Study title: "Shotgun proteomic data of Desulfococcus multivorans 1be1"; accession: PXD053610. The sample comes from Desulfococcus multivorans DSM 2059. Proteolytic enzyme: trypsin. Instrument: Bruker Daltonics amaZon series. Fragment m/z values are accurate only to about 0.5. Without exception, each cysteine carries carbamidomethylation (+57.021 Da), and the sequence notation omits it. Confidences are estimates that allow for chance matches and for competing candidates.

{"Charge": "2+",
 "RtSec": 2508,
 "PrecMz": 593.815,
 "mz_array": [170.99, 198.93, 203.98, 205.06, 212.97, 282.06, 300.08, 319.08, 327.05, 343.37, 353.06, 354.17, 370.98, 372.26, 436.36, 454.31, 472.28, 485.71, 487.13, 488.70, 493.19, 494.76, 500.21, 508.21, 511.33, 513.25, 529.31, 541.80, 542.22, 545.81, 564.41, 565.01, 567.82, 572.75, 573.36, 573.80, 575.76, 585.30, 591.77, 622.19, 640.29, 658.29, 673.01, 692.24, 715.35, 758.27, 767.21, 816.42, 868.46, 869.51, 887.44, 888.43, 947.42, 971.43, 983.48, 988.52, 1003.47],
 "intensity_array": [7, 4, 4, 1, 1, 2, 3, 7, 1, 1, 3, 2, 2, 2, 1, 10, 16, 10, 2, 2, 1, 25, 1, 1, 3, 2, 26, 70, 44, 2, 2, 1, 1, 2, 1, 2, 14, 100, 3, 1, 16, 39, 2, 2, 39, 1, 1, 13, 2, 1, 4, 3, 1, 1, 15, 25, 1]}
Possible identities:
#1 VVTATGEPIDGK (99%)
Formula: C51H87N13O19; Backbone bonds with an ion: 7 of 11; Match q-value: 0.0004; Protein match: ATP synthase subunit alpha (atpA, S7UXU7); Order not shown by the fragments: E7-I9, G11-K12
Peak assignments: y7 = 715.35 | y6 = 658.29 | y5 or b6 = 529.31 | y10++ = 494.76 | y10 = 988.52 | b5 = 472.28 | b7-H2O or y6-H2O = 640.29 | b10 = 983.48 | y8 = 816.42 | b5-H2O = 454.31 | y10-H2O++ = 485.71 | y3 = 319.08 | a2 = 170.99 | y2 = 203.98 | y9 = 887.44 | b4-H2O = 353.06 | b3 = 300.08